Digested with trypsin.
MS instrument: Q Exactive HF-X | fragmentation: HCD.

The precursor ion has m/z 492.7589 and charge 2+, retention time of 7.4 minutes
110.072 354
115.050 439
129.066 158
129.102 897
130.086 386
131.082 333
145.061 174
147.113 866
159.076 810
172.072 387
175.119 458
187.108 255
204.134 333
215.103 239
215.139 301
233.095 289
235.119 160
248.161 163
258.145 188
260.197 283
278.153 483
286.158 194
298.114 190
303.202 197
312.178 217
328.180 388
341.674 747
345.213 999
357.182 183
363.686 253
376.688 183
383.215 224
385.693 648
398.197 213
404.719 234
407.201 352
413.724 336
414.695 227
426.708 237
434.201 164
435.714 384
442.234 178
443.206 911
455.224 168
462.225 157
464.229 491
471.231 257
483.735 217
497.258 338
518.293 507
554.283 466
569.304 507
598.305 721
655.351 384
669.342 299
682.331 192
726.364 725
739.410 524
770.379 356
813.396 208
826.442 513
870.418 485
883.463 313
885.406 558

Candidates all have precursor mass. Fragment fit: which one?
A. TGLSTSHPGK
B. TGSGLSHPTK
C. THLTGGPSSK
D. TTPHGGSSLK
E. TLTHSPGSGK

Answer: B, TGSGLSHPTK.

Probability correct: 99%
Fragment annotation: [(110.072, "imm(H)"), (129.102, "y1-H2O"), (130.086, "y1-NH3"), (131.082, "a2"), (147.113, "y1"), (159.076, "b2"), (248.161, "y2"), (258.145, "int SGL"), (345.213, "y3"), (404.719, "y8-H2O++"), (413.724, "y8++"), (442.234, "y9++"), (569.304, "y5"), (739.410, "y7"), (826.442, "y8"), (883.463, "y9")]